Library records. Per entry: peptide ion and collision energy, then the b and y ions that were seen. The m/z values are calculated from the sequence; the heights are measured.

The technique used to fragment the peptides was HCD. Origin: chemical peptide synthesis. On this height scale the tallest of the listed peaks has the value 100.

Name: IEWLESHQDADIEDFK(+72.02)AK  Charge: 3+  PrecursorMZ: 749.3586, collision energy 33
147.113 25 y1
218.150 48 y2
243.134 100 b2
418.266 45 y3
429.213 27 b3
542.297 3 b4
565.334 51 y4
662.794 3 b11 2+
671.340 4 b5
680.361 43 y5
744.852 31 y12 2+
788.368 23 y13 2+
809.404 59 y6
852.889 21 y14 2+
909.431 27 y15 2+
922.488 30 y7
1002.471 38 y16 2+
1023.489 5 b8
1037.515 24 y8
1066.992 17 y17 2+
1108.552 24 y9
1209.553 3 b10
1223.579 37 y10
1324.580 25 b11
1351.638 25 y11
1488.697 13 y12
1575.729 6 y13
1704.771 3 y14

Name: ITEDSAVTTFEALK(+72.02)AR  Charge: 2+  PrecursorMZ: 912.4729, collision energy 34
175.119 36 y1
215.139 16 b2
246.156 8 y2
344.182 4 b3
446.272 10 y3
459.209 4 b4
559.356 5 y4
617.278 3 b6
630.393 18 y5
759.436 13 y6
906.504 22 y7
1007.552 34 y8
1108.600 100 y9
1207.668 44 y10
1278.705 16 y11
1365.737 12 y12
1480.764 11 y13
1609.807 7 y14

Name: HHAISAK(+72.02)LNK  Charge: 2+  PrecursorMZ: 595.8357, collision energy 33
147.113 12 y1
261.156 28 y2
275.125 91 b2
346.162 11 b3
374.240 16 y3
409.219 9 b7 2+
459.246 10 b4
527.306 72 y9 2+
546.278 3 b5
574.356 10 y4
617.315 6 b6
645.393 7 y5
732.425 23 y6
817.432 25 b7
845.509 35 y7
916.546 100 y8
930.516 16 b8
1044.558 5 b9
1053.605 22 y9

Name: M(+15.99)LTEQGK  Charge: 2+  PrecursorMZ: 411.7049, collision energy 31
147.113 15 y1
204.134 32 y2
261.127 24 b2
281.645 3 y5 2+
332.193 22 y3
338.187 2 y6 2+
461.235 16 y4
491.217 1 b4
562.283 100 y5
675.367 24 y6
676.297 1 b6